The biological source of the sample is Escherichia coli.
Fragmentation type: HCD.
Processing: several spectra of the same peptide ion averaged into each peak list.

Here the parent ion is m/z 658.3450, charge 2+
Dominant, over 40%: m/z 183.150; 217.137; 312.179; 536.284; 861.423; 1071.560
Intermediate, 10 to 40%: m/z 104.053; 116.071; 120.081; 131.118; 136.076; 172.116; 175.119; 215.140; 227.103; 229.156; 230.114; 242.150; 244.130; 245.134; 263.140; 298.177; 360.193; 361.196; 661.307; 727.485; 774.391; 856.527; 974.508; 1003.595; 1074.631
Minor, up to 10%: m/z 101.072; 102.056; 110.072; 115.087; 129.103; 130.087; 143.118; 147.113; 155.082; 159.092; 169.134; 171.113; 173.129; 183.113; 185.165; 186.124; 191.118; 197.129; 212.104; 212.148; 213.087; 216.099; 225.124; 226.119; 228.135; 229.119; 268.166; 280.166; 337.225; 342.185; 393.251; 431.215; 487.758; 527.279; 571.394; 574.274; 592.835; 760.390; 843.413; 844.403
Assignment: MLPISLSFDHR
Chance of being right: 0.99
PTMs: none; Molecular formula: C59H94N16O16S; Calculated mass: 1314.6754 Da; Explained intensity: 50%; Residues whose order the peaks leave open: M1-L2, F8-D9
Matched peaks: 861.423 (y7), 312.179 (y2), 217.137 (a2), 1071.560 (y9), 536.284 (y9^2), 661.307 (y5), 120.081 (imm F), 175.119 (y1), 245.134 (b2), 298.177 (internal-PIS), 974.508 (y8), 774.391 (y6), 104.053 (imm M), 110.072 (imm H), 280.166 (internal-PIS-H2O), 574.274 (y4), 527.279 (y9-H2O^2), 431.215 (y7^2), 342.185 (b3), 843.413 (y7-H2O), 487.758 (y8^2), 844.403 (y7-NH3)